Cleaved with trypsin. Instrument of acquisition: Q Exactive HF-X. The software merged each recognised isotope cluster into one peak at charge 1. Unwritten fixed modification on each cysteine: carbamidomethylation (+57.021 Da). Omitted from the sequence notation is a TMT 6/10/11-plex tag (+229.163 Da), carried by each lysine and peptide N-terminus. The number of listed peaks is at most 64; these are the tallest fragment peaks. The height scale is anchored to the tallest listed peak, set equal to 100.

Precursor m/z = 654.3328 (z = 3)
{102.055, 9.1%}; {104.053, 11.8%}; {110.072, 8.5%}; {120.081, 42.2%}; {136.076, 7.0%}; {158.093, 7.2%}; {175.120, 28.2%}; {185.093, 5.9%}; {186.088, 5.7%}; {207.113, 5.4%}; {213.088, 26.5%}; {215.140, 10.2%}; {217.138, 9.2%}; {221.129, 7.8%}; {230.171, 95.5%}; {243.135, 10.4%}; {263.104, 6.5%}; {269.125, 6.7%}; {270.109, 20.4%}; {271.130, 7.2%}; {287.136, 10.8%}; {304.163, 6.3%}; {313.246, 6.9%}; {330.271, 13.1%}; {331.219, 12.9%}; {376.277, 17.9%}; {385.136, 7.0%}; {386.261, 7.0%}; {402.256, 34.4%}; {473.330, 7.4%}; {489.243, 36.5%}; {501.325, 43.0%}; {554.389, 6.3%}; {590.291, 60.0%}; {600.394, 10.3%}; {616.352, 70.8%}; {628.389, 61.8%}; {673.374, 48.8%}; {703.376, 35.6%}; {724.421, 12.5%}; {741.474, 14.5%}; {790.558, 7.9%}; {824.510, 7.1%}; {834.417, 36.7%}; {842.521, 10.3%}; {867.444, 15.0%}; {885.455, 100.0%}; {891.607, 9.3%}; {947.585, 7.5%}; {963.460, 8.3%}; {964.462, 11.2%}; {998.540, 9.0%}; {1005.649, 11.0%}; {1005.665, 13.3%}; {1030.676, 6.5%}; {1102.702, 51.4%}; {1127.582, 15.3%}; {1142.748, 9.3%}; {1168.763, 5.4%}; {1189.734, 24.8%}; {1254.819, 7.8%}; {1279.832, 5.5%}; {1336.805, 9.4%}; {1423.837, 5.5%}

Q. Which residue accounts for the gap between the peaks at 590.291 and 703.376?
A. Gap of 113.085 observed, consistent with residue mass 113.084 for leucine or isoleucine (L/I).

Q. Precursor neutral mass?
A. 1959.977 Da, found by subtracting 1.00728 from the m/z and multiplying the difference by 3.

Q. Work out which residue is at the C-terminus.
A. Arginine (R).

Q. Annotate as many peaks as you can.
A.
Imm-E: 102.055
Imm-M: 104.053
y1-NH3: 158.093
y1: 175.120
int PD-CO: 185.093
int GQ: 186.088
int PD: 213.088
int LT: 215.140
intact tag: 230.171
int LE: 243.135
int DGP: 270.109
y2-NH3: 287.136
y2: 304.163
b1: 331.219
int DGPD: 385.136
b2: 402.256
a3: 473.330
y4: 489.243
b3: 501.325
y5: 590.291
b4: 616.352
b5: 673.374
y6: 703.376
y7: 834.417
b7-H2O: 867.444
b7: 885.455
y8: 963.460
b8: 998.540
b9: 1127.582

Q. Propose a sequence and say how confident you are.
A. {"TAVDGPDLEMLTGQER": "99%"}

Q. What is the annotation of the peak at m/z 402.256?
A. That peak, m/z 402.256, is b2: the first 2 residues (TA), charge 1+.

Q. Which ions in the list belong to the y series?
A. y1, y2, y4, y5, y6, y7 and y8.

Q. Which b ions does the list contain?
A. b1, b2, b3, b4, b5, b7, b8 and b9.

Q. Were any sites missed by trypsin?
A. Missed cleavages: none.